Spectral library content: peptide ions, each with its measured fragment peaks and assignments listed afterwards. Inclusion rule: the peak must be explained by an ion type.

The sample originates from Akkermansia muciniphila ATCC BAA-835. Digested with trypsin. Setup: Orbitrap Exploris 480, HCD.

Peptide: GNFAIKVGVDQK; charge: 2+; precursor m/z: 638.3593
[101.071,16%] "imm. Q"
[120.081,60%] "imm. F"
[129.102,69%] "y1-H2O"
[130.086,15%] "y1-NH3"
[147.113,32%] "y1"
[155.045,13%] "b2-NH3"
[172.072,61%] "b2"
[257.161,35%] "y2-H2O"
[258.144,64%] "y2-NH3"
[275.171,53%] "y2"
[319.140,100%] "b3"
[362.183,14%] "a4"
[373.148,26%] "b4-NH3"
[390.177,91%] "b4"
[475.265,12%] "a5"
[486.235,13%] "b5-NH3"
[503.260,24%] "b5"
[546.288,60%] "y5"
[552.822,25%] "y10^2"
[627.343,13%] "y6-H2O"
[629.843,22%] "p-NH3^2"
[645.357,65%] "y6"
[730.425,36%] "b7"
[773.452,90%] "y7"
[886.533,65%] "y8"
[957.577,48%] "y9"
[1001.541,38%] "b10"
Chance of being right: 99%

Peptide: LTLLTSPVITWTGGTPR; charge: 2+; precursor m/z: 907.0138
[175.119,4%] "y1"
[187.144,6%] "a2"
[197.128,12%] "b2-H2O"
[199.180,4%] "internal LL-CO"
[215.139,15%] "b2"
[227.175,4%] "internal LL"
[272.172,4%] "y2"
[284.161,7%] "internal SPV"
[302.172,4%] "internal LTS"
[310.212,44%] "b3-H2O"
[328.223,15%] "b3"
[397.245,6%] "internal SPVI"
[411.260,11%] "internal PVIT"
[413.311,5%] "a4"
[429.274,4%] "internal TLLT"
[441.307,5%] "b4"
[487.262,5%] "y5"
[524.345,5%] "b5-H2O"
[542.357,4%] "b5"
[588.310,8%] "y6"
[592.826,6%] "y11^2"
[611.377,8%] "b6-H2O"
[774.390,10%] "y7"
[875.437,23%] "y8"
[988.522,15%] "y9"
[1087.586,6%] "y10"
[1184.642,100%] "y11"
[1271.674,46%] "y12"
[1372.722,51%] "y13"
[1485.800,9%] "y14"
Chance of being right: 99%

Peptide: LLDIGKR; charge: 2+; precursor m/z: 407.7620
[175.121,13%] "y1"
[199.180,38%] "a2"
[227.175,10%] "b2"
[294.676,6%] "y5^2"
[342.201,9%] "b3"
[351.218,14%] "y6^2"
[360.235,17%] "y3"
[473.319,32%] "y4"
[571.318,3%] "y5-NH3"
[588.346,100%] "y5"
[701.430,32%] "y6"
Chance of being right: 98%